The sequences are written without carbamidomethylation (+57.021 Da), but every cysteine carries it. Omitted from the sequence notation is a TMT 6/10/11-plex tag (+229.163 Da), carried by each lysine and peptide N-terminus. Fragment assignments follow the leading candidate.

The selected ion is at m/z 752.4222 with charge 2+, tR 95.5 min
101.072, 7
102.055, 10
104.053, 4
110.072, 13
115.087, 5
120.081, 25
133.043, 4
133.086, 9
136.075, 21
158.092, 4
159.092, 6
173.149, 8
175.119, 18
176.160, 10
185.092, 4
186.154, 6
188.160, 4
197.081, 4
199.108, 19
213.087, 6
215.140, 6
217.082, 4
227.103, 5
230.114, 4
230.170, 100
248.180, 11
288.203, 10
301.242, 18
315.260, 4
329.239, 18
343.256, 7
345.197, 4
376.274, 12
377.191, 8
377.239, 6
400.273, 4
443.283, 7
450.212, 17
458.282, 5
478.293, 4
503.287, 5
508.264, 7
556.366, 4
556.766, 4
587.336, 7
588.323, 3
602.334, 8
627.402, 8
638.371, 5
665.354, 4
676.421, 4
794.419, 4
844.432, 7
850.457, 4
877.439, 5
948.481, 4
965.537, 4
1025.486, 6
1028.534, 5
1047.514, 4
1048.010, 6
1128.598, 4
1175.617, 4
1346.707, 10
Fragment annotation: 230.17 (whole tag), 120.08 (immonium F), 329.24 (b1+), 301.24 (a1+), 175.12 (y1+), 102.06 (immonium E), 288.20 (y2+), 627.40 (b4+), 443.28 (b2+), 877.44 (y7+), 556.37 (b3+), 948.48 (y8+), 1175.62 (y10+), 158.09 (y1-NH3+)
Top candidate: VNLAPFSEELR
Est. probability: 0.99
Alternatives: n/a
Modified residues: only the fixed ones | Elemental formula: C65[13C]4H111N16[15N]O20 | Precursor mass error: +0.2 ppm | Organism: Equus caballus | Neutral mass: 1502.830 Da

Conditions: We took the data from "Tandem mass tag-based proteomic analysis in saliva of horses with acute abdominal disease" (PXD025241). Source species: Equus caballus. Recorded for this sample: material: saliva; mixed conditions: acute abdominal disease and healthy horses with pooled internal standard. Digested with trypsin. Instrument | Q Exactive Plus.